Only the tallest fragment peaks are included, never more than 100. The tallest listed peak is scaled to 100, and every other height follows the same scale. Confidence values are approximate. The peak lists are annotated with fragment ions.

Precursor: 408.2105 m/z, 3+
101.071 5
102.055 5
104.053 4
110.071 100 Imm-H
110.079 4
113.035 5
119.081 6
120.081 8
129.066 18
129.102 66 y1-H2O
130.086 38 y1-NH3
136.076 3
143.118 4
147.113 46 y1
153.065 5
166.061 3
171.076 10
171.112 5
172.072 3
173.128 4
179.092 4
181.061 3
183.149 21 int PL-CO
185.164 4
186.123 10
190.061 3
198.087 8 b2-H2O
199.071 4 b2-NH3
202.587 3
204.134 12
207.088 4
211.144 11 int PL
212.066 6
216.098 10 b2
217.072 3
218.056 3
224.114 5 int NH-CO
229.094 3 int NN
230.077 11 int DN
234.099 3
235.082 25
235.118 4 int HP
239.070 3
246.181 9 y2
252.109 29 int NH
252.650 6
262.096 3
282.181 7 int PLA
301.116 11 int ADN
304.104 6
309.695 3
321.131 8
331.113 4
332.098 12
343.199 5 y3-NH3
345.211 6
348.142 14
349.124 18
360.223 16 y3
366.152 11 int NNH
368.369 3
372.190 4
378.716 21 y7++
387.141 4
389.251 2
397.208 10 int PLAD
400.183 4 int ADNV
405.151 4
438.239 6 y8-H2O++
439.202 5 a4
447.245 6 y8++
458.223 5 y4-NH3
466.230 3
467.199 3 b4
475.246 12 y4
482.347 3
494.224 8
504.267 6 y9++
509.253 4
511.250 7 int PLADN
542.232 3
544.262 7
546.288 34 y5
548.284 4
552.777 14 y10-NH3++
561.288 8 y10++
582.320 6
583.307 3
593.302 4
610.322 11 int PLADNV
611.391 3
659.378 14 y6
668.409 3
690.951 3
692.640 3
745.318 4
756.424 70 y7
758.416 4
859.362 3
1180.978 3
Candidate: TNNHPLADNVK (very strong, 99%)
Monoisotopic mass: 1221.6102 Da
Precursor mass error: -0.4 ppm
Intensity explained: 66%
Observed mass: 1221.610 Da

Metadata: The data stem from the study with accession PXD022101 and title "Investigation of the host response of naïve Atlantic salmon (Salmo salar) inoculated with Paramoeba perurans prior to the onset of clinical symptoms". The biological material was derived from Salmo salar. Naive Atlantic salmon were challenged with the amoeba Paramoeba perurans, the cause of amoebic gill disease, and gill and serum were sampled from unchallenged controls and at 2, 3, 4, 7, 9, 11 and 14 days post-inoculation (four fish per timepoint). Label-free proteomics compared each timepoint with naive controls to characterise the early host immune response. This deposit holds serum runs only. Experimental condition: material: blood serum. Digestion of the proteins employed trypsin. Mass spectrometer: Q Exactive. Fragmentation method: HCD.